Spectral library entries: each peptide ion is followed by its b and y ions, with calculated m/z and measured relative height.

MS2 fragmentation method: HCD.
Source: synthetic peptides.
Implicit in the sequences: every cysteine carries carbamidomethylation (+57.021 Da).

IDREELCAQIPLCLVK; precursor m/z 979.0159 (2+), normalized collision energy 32
  147.113,14.0 = y1
  246.181,14.0 = y2
  359.265,6.0 = y3
  494.232,3.0 = b8^2
  519.296,18.0 = y4
  558.261,24.0 = b9^2
  614.803,13.0 = b10^2
  643.305,7.0 = b5
  663.330,3.0 = b11^2
  729.433,57.0 = y6
  756.389,3.0 = b6
  799.887,9.0 = b13^2
  842.517,3.0 = y7
  856.429,4.0 = b14^2
  864.960,16.0 = y14^2
  916.419,3.0 = b7
  987.456,9.0 = b8
  1041.613,2.0 = y9
  1115.515,37.0 = b9
  1228.599,100.0 = b10
  1314.727,3.0 = y11
  1438.736,11.0 = b12
  1598.766,8.0 = b13
  1711.851,6.0 = b14

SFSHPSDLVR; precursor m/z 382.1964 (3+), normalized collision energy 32
  175.119,15.0 = y1
  274.187,3.0 = y2
  343.695,7.0 = y6^2
  387.271,15.0 = y3
  412.225,4.0 = y7^2
  455.741,2.0 = y8^2
  502.298,6.0 = y4
  529.275,1.0 = y9^2
  589.330,13.0 = y5
  686.383,100.0 = y6
  823.442,1.0 = y7

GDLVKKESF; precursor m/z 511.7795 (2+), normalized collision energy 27
  166.086,18.0 = y1
  173.056,7.0 = b2
  253.118,22.0 = y2
  286.140,52.0 = b3
  369.213,10.0 = y6^2
  382.161,2.0 = y3
  385.208,13.0 = b4
  385.724,3.0 = b7^2
  425.755,100.0 = y7^2
  429.240,23.0 = b8^2
  483.269,16.0 = y8^2
  510.256,24.0 = y4
  638.351,74.0 = y5
  641.398,5.0 = b6
  737.419,46.0 = y6
  770.441,17.0 = b7
  850.503,8.0 = y7
  857.473,8.0 = b8

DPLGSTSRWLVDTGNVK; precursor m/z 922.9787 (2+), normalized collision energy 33
  147.113,14.0 = y1
  213.087,9.0 = b2
  246.181,13.0 = y2
  326.171,5.0 = b3
  360.224,5.0 = y3
  383.193,5.0 = b4
  417.246,10.0 = y4
  470.225,1.0 = b5
  518.293,41.0 = y5
  557.288,1.0 = b10^2
  606.822,5.0 = b11^2
  633.320,11.0 = y6
  664.336,4.0 = b12^2
  732.389,6.0 = y7
  743.370,6.0 = b14^2
  760.397,6.0 = y14^2
  800.392,3.0 = b15^2
  814.405,4.0 = b8
  816.939,3.0 = y15^2
  845.473,2.0 = y8
  849.926,3.0 = b16^2
  865.465,100.0 = y16^2
  1000.485,3.0 = b9
  1031.552,3.0 = y9
  1113.569,8.0 = b10
  1212.637,32.0 = b11
  1327.664,18.0 = b12
  1485.733,7.0 = b14
  1519.786,5.0 = y14
  1599.776,4.0 = b15

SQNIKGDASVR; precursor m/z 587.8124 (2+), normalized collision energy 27
  175.119,16.0 = y1
  216.098,55.0 = b2
  330.141,58.0 = b3
  361.219,4.0 = y3
  366.704,3.0 = y7^2
  423.246,7.0 = y8^2
  432.257,35.0 = y4
  443.225,30.0 = b4
  480.267,51.0 = y9^2
  544.296,4.0 = y10^2
  547.283,10.0 = y5
  604.305,96.0 = y6
  732.400,100.0 = y7
  743.368,19.0 = b7
  845.484,26.0 = y8
  959.527,37.0 = y9
  1000.506,6.0 = b10

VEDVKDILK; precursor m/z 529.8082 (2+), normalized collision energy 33
  147.113,62.0 = y1
  229.118,52.0 = b2
  260.197,28.0 = y2
  344.145,44.0 = b3
  358.239,13.0 = y6^2
  373.281,18.0 = y3
  415.753,25.0 = y7^2
  443.214,5.0 = b4
  480.274,43.0 = y8^2
  488.308,25.0 = y4
  571.309,25.0 = b5
  616.403,34.0 = y5
  686.336,23.0 = b6
  715.471,34.0 = y6
  799.420,28.0 = b7
  830.498,100.0 = y7
  912.504,10.0 = b8
  959.541,49.0 = y8

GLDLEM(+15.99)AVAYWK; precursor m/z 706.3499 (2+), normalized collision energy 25
  147.113,33.0 = y1
  171.113,29.0 = b2
  286.140,100.0 = b3
  333.192,72.0 = y2
  399.224,21.0 = b4
  442.720,2.0 = y7^2
  496.255,56.0 = y3
  507.242,13.0 = y8^2
  528.266,19.0 = b5
  563.784,24.0 = y9^2
  567.293,98.0 = y4
  621.297,20.0 = y10^2
  666.361,32.0 = y5
  675.302,16.0 = b6
  677.839,5.0 = y11^2
  737.398,43.0 = y6
  746.339,20.0 = b7
  845.407,26.0 = b8
  884.433,80.0 = y7
  916.444,19.0 = b9
  1013.476,100.0 = y8
  1079.508,18.0 = b10
  1126.560,25.0 = y9
  1241.587,38.0 = y10
  1265.587,8.0 = b11

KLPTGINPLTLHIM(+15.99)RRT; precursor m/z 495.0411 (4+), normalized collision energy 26
  120.066,2.0 = y1
  242.186,7.0 = b2
  305.700,1.0 = b6^2
  362.721,5.0 = b7^2
  411.248,4.0 = b8^2
  415.227,2.0 = y6^2
  418.576,40.0 = y10^3
  440.287,2.0 = b4
  456.591,14.0 = y11^3
  471.769,5.0 = y7^2
  497.308,37.0 = b5
  522.293,48.0 = y8^2
  578.835,15.0 = y9^2
  579.326,30.0 = y15^3
  610.392,23.0 = b6
  617.021,1.0 = y16^3
  627.361,100.0 = y10^2
  684.382,29.0 = y11^2
  724.435,18.0 = b7
  769.435,3.0 = y13^2
  819.959,2.0 = y14^2

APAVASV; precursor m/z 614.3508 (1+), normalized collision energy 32
  169.097,45.0 = b2
  205.118,15.0 = y2
  240.134,90.0 = b3
  276.155,4.0 = y3
  339.203,100.0 = b4
  375.224,5.0 = y4
  410.240,43.0 = b5
  497.272,9.0 = b6
  543.314,10.0 = y6

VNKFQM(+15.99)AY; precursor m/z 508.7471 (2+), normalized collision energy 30
  182.081,100.0 = y1
  214.119,43.0 = b2
  253.118,55.0 = y2
  309.174,3.0 = b5^2
  342.214,9.0 = b3
  382.692,24.0 = b6^2
  400.154,25.0 = y3
  418.210,16.0 = b7^2
  489.282,17.0 = b4
  528.212,12.0 = y4
  617.341,18.0 = b5
  675.281,10.0 = y5
  764.376,17.0 = b6
  803.376,56.0 = y6
  835.413,22.0 = b7
  917.419,79.0 = y7

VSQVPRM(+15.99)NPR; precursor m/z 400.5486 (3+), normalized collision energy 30
  175.119,3.4 = y1
  187.108,6.8 = b2
  272.172,3.4 = y2
  315.166,3.4 = b3
  393.706,11.9 = y6^2
  443.240,10.2 = y7^2
  507.269,28.8 = y8^2
  550.785,100.0 = y9^2

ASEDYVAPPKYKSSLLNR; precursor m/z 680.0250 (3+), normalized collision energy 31
  159.076,7.0 = b2
  175.119,2.0 = y1
  288.119,2.0 = b3
  402.246,1.0 = y3
  403.146,9.0 = b4
  554.827,2.0 = y9^2
  566.209,4.0 = b5
  602.362,3.0 = y5
  603.354,14.0 = y10^2
  651.880,100.0 = y11^2
  665.278,2.0 = b6
  687.399,40.0 = y12^2
  689.394,10.0 = y6
  736.933,16.0 = y13^2
  817.489,5.0 = y7
  818.464,16.0 = y14^2
  875.978,14.0 = y15^2
  932.478,2.0 = b17^2
  940.499,5.0 = y16^2
  980.552,6.0 = y8
  984.015,3.0 = y17^2
  1108.647,2.0 = y9
  1205.700,9.0 = y10
  1302.753,6.0 = y11
  1373.790,2.0 = y12

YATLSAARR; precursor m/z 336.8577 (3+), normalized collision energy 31
  175.119,58.0 = y1
  235.108,9.0 = b2
  237.151,3.0 = y4^2
  280.667,21.0 = y5^2
  331.220,1.0 = y2
  337.209,48.0 = y6^2
  387.733,84.0 = y7^2
  402.257,4.0 = y3
  423.251,100.0 = y8^2
  473.294,7.0 = y4
  560.326,32.0 = y5
  673.410,6.0 = y6

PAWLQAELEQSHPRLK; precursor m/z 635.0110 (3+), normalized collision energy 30
  147.113,11.0 = y1
  169.097,59.0 = b2
  260.197,3.0 = y2
  355.176,50.0 = b3
  416.298,2.0 = y3
  468.261,17.0 = b4
  497.775,2.0 = y8^2
  513.351,64.0 = y4
  554.317,12.0 = y9^2
  596.319,10.0 = b5
  618.838,14.0 = y10^2
  650.410,13.0 = y5
  654.357,48.0 = y11^2
  667.356,2.0 = b6
  695.841,3.0 = b12^2
  718.386,67.0 = y12^2
  737.442,17.0 = y6
  774.928,83.0 = y13^2
  796.399,13.0 = b7
  865.500,13.0 = y7
  867.968,100.0 = y14^2
  903.487,55.0 = y15^2
  909.483,2.0 = b8
  994.543,15.0 = y8
  1038.526,2.0 = b9
  1107.627,10.0 = y9
  1236.670,8.0 = y10
  1307.707,10.0 = y11